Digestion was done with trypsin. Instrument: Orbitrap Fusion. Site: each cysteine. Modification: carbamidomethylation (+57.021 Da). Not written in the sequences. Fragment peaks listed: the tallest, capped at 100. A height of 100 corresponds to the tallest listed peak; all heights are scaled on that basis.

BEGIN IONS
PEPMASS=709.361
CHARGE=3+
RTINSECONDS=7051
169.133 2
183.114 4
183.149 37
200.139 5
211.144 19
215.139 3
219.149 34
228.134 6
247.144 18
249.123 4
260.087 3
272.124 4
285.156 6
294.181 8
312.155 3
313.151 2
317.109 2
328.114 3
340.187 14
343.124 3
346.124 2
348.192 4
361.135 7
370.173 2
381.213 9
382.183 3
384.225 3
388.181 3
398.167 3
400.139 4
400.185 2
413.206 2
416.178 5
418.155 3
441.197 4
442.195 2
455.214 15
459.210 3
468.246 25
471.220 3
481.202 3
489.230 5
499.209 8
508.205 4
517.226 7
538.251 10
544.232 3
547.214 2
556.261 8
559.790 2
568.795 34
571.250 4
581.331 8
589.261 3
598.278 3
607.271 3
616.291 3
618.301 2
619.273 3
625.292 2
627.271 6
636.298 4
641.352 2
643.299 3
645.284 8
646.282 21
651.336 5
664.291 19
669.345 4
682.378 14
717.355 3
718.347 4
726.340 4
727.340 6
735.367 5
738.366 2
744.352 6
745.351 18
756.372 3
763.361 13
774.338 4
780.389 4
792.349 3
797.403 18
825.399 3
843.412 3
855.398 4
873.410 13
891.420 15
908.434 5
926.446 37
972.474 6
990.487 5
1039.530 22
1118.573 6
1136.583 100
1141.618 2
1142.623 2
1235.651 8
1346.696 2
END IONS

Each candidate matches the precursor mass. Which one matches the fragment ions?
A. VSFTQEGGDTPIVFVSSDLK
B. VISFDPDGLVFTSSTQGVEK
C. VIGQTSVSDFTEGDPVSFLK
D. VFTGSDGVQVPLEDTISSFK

The peptide is VFTGSDGVQVPLEDTISSFK (D).

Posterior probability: 0.99
Fragment assignments:
294.18 y(2)+
381.21 y(3)+
468.25 y(4)+
581.33 y(5)+
682.38 y(6)+
797.40 y(7)+
926.45 y(8)+
1039.53 y(9)+
1136.58 y(10)+
568.80 y(10)++
1235.65 y(11)+
247.14 b(2)+
348.19 b(3)+
607.27 b(6)+
664.29 b(7)+
763.36 b(8)+
891.42 b(9)+
990.49 b(10)+
908.43 y(8)-H2O+
455.21 y(8)-NH3++
1118.57 y(10)-H2O+
559.79 y(10)-H2O++
589.26 b(6)-H2O+
646.28 b(7)-H2O+
745.35 b(8)-H2O+
873.41 b(9)-H2O+
972.47 b(10)-H2O+
219.15 a(2)+
636.30 a(7)+
735.37 a(8)+
183.15 internal-PL-CO
200.14 internal-VQ-CO
211.14 internal-PL
215.14 internal-TI
228.13 internal-VQ
249.12 internal-FT
260.09 internal-GSD
272.12 internal-DGV
285.16 internal-GVQ
317.11 internal-GSDG
328.11 internal-EDT-H2O
340.19 internal-PLE
346.12 internal-EDT
361.14 internal-TGSD
384.23 internal-GVQV
400.19 internal-DGVQ
459.21 internal-LEDT
556.26 internal-PLEDT
669.35 internal-PLEDTI